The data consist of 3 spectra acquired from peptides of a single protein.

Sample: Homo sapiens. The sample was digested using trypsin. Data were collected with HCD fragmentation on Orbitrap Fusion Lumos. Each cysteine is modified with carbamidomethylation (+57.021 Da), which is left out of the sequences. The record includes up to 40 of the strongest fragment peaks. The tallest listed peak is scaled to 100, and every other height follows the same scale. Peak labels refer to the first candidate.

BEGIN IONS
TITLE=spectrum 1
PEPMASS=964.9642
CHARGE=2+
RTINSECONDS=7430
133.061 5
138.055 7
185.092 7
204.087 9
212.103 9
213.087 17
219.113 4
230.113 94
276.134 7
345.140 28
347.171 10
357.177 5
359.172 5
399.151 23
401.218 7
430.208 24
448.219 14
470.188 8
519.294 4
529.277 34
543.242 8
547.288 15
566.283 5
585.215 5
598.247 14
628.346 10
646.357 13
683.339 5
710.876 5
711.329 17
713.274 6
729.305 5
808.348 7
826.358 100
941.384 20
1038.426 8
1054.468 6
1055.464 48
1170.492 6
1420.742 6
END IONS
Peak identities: 133.061: y1 +N, 230.113: y2 +P, 345.140: y3 +D, 1055.464: y10, 1170.492: y11 +D, 219.113: b2 +AF, 347.171: b3 +Q, 448.219: b4 +T, 547.288: b5 +V, 646.357: b6 +V, 212.103: y2-H2O, 213.087: y2-NH3, 941.384: y9-NH3, 430.208: b4-H2O, 529.277: b5-H2O, 628.346: b6-H2O, 519.294: a5, 276.134: internal FQ, 357.177: internal QID, 399.151: internal DPEG, 470.188: internal PEGDA, 598.247: internal PEGDAQ
Assignment: AFQTVVLDPEGDAQIDPN (99%)

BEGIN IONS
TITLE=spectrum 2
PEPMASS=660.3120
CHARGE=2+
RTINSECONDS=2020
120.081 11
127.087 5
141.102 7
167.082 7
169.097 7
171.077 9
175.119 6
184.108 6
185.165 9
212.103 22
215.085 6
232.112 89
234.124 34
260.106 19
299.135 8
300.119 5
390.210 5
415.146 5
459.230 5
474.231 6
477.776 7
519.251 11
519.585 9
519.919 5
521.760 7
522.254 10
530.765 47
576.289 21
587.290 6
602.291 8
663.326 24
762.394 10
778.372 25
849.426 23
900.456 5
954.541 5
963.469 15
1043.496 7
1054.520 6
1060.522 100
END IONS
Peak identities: 175.119: y1 +R, 390.210: y3 +NT, 663.326: y5 +CI, 762.394: y6 +V, 849.426: y7 +S, 963.469: y8 +N, 1060.522: y9 +P, 530.765: y9++, 260.106: b2 +CV, 1043.496: y9-NH3, 521.760: y9-H2O++, 522.254: y9-NH3++, 232.112: a2, 184.108: internal PN-CO, 212.103: internal PN, 299.135: internal PNS
Assignment: CVPNSVCINTR (99%)

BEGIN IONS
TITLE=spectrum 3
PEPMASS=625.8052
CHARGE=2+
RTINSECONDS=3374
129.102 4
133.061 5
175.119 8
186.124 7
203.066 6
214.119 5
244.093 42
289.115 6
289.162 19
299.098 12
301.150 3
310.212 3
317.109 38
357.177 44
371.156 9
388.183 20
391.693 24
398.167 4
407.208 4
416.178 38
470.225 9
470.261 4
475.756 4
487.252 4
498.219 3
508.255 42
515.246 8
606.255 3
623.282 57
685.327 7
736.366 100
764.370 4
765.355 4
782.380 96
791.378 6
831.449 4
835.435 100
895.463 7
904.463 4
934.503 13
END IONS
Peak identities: 175.119: y1 +R, 407.208: y3 +TM, 508.255: y4 +T, 623.282: y5 +D, 736.366: y6 +L, 835.435: y7 +V, 934.503: y8 +V, 203.066: b2 +DS, 317.109: b3 +N, 416.178: b4 +V, 515.246: b5 +V, 606.255: y5-NH3, 299.098: b3-H2O, 398.167: b4-H2O, 498.219: b5-NH3, 289.115: a3, 388.183: a4, 487.252: a5, 186.124: internal NV-CO, 214.119: internal NV, 301.150: internal SNV
Assignment: DSNVVLDTTMR (99%)

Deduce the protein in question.
Cartilage oligomeric matrix protein (COMP, P49747).

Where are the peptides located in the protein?
CVPNSVCINTR (191-201), AFQTVVLDPEGDAQIDPN (533-550), DSNVVLDTTMR (708-718).

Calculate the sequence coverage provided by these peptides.
Of the 757 residues in the protein, the peptides cover 40, or 5%.